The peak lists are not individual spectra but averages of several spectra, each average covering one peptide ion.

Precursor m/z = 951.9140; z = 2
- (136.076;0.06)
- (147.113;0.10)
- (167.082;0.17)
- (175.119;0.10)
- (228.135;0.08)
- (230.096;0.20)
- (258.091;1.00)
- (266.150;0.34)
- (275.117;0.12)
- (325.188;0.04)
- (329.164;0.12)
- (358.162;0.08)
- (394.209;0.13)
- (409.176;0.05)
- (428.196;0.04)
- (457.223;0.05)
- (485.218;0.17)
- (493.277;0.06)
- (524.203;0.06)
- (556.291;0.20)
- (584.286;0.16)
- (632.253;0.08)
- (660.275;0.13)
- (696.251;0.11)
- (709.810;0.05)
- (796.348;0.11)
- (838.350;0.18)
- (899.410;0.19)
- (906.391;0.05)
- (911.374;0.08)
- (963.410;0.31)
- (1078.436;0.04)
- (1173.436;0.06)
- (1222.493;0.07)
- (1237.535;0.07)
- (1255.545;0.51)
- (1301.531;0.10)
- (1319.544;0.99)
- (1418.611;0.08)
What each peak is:
258.091 internal PC(+57.02)
1319.544 y13
1255.545 y13-CH4SO
963.410 y9
556.291 a6
230.096 internal PC(+57.02)-CO
899.410 y9-CH4SO
838.350 y16++
485.218 b5
584.286 b6
660.275 y13++
696.251 y6
147.113 y1
1301.531 y13-H2O
228.135 b3
632.253 y6-CH4SO
1418.611 y14
1222.493 y12
524.203 y4
906.391 y8
409.176 y3
457.223 a5
709.810 y14++
1078.436 y10
325.188 b4
Candidate sequences:
* AGVPC(+57.02)VPGSDGPLGDDM(+15.99)DK	99%
Matched intensity: 76% | Backbone bonds with an ion: 12 of 18 | Source protein: Biotin carboxylase (accC, P24182) | Protein positions: 126-144 | Species: Escherichia coli

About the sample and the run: The sample under study is from Escherichia coli. The method of fragmentation was HCD.